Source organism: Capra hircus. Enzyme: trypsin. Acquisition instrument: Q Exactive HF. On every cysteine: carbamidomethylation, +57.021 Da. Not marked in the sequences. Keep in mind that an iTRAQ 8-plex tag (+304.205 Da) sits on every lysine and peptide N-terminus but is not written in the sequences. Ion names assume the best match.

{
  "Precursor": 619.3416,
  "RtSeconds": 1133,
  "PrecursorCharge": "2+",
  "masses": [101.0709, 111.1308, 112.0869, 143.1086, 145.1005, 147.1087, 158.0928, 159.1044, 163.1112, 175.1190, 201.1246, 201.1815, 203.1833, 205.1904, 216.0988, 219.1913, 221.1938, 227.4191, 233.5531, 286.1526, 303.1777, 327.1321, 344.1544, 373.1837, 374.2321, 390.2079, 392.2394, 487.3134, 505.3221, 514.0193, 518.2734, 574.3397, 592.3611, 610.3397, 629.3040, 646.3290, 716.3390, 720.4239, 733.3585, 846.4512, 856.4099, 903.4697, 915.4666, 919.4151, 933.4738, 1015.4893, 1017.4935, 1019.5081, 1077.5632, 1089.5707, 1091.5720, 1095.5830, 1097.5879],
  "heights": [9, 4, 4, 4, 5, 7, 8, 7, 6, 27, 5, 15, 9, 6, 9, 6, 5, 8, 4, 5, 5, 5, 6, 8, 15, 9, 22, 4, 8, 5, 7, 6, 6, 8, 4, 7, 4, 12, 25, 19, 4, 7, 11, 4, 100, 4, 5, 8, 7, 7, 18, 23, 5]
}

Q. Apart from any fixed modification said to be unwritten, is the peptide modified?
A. Modifications to report: none.

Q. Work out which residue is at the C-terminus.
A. The residue is arginine (R).

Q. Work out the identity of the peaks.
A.
101.0709	Imm-Q
112.0869	Imm-R-NH3
158.0928	y1-NH3
175.1190	y1
216.0988	int(SGA)
286.1526	y3-NH3
303.1777	y3
344.1544	int(SQQ)
373.1837	y4-NH3
390.2079	y4
392.2394	b1
487.3134	b2-H2O
505.3221	b2
518.2734	y5
574.3397	b3-H2O
592.3611	b3
610.3397	parent-H2O^2
629.3040	y6-NH3
646.3290	y6
716.3390	y7-NH3
720.4239	b4
733.3585	y7
846.4512	y8

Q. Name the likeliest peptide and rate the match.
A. SISQQSGAR
Estimated confidence: almost certain

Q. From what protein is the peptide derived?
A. Far upstream element-binding protein 1 (FUBP1, A0A452EGN5), residues 422 to 430; number of other genes with the same peptide: 2.

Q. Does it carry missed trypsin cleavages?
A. No.

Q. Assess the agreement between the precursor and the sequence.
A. The theoretical value, m/z 619.3437, yields a relative error of -3.4 ppm.